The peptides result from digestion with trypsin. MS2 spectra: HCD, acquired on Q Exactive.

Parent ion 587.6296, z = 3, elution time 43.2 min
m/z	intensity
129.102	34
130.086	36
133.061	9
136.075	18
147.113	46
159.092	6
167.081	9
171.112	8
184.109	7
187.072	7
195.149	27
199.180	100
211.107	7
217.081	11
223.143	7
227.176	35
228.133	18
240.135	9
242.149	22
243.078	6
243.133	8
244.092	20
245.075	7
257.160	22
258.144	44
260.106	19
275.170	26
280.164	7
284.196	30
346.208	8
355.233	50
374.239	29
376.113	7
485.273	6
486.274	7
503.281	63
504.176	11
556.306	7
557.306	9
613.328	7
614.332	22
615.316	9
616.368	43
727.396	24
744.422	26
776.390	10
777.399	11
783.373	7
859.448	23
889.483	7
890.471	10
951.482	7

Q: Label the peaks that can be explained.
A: y1 (147.113), y2 (275.170), y3 (374.239), y4 (503.281), y5 (616.368), y6 (744.422), y7 (859.448), b2 (227.176), b3 (355.233), b4 (486.274), b5 (615.316), y1-H2O (129.102), y1-NH3 (130.086), y2-H2O (257.160), y2-NH3 (258.144), y4-H2O (485.273), y6-NH3 (727.396), b7-H2O (783.373), a2 (199.180), internal-DA (187.072), internal-TD (217.081), internal-VQ (228.133), internal-IQ (242.149), internal-IE (243.133), internal-DQ (244.092), internal-ED (245.075), internal-QM (260.106), internal-MED (376.113), internal-QMED (504.176)

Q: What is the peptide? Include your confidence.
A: LIQMEDATDQIEVQK
How sure: 99%

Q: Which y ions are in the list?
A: y1, y2, y3, y4, y5, y6 and y7.

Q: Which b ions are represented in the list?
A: b2, b3, b4 and b5.

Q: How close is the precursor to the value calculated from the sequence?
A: The m/z should be 587.6293 in theory, so the error is +0.4 ppm.

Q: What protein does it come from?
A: V-type proton ATPase subunit a, vacuolar isoform (VPH1, P32563), residues 121 to 135.